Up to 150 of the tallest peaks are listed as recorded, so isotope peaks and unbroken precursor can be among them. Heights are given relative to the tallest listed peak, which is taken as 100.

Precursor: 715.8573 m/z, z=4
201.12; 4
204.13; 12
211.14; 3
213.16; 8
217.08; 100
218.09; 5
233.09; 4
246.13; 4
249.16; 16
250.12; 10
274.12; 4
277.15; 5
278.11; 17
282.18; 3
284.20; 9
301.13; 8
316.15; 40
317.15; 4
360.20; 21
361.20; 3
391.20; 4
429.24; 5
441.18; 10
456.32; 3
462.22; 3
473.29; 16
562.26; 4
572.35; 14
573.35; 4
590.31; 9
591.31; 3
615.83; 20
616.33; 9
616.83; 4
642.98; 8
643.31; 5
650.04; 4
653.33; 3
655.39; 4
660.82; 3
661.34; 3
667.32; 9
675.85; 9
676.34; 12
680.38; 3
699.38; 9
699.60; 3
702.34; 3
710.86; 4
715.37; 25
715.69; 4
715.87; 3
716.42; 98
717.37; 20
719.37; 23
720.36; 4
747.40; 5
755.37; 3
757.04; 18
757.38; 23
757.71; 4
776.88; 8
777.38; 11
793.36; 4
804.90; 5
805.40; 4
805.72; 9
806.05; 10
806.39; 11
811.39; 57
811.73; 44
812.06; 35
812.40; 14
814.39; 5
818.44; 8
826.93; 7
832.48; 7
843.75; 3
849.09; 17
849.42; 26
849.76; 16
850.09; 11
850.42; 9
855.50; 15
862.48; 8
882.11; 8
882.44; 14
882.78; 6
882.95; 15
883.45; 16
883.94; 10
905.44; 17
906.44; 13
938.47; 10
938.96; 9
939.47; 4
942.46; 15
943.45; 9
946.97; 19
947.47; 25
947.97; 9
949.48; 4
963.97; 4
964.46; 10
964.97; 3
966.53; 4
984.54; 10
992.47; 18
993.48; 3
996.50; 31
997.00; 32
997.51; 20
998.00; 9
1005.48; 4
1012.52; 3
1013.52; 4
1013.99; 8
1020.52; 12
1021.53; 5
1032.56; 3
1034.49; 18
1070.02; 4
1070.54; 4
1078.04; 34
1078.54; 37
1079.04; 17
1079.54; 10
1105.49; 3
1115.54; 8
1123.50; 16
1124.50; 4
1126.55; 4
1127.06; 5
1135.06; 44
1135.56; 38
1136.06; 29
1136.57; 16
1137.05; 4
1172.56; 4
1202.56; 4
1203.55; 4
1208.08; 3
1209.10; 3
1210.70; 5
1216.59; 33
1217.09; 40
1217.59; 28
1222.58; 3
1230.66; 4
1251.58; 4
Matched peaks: 204.13 [y2] | 462.22 [y4] | 590.31 [y5] | 905.44 [y7] | 992.47 [y8] | 1123.50 [y9] | 562.26 [y9++] | 1251.58 [y10] | 804.90 [y13++] | 946.97 [y15++] | 996.50 [y16++] | 1078.04 [y17++] | 1135.06 [y18++] | 757.04 [y18+++] | 1216.59 [y19++] | 811.39 [y19+++] | 849.09 [y20+++] | 882.11 [y21+++] | 217.08 [b2] | 316.15 [b3] | 429.24 [b4] | 702.34 [y6-NH3] | 1105.49 [y9-H2O] | 938.47 [y15-NH3++] | 1126.55 [y18-NH3++] | 1208.08 [y19-NH3++] | 213.16 [int(VI)] | 249.16 [int(IY-CO)] | 250.12 [int(YN-CO)] | 274.12 [int(SW)] | 277.15 [int(IY)] | 278.11 [int(YN)] | 391.20 [int(IYN)] | 441.18 [int(YNY)] | 218.09 [b2 M+1] | 317.15 [b3 M+1] | 805.40 [y13++ M+1] | 811.73 [y19+++ M+1] | 812.06 [y19+++ M+2] | 812.40 [y19+++ M+3] | 849.42 [y20+++ M+1] | 849.76 [y20+++ M+2] | 850.09 [y20+++ M+3] | 882.44 [y21+++ M+1] | 882.78 [y21+++ M+2] | 906.44 [y7 M+1] | 938.96 [y15-NH3++ M+1] | 947.47 [y15++ M+1] | 947.97 [y15++ M+2] | 993.48 [y8 M+1] | 997.00 [y16++ M+1] | 997.51 [y16++ M+2] | 998.00 [y16++ M+3] | 1078.54 [y17++ M+1] | 1079.04 [y17++ M+2] | 1079.54 [y17++ M+3] | 1124.50 [y9 M+1] | 1135.56 [y18++ M+1] | 1136.06 [y18++ M+2] | 1136.57 [y18++ M+3] | 1217.09 [y19++ M+1] | 1217.59 [y19++ M+2]
Peptide call: SEVIYNYVQRPFIQMSWEKEEGK 0.99
Chemical formula: C130H194N32O39S; Calculated monoisotopic mass: 2859.3902 Da; Intensity explained: 60%; Bonds covered: 15 of 22; Protein's organism: Homo sapiens; Measured neutral mass: 2859.400 Da

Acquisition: Species: Homo sapiens. Experimental condition: strain: HEK293T; material: cells. Digestion was done with trypsin. The fragments were produced by HCD.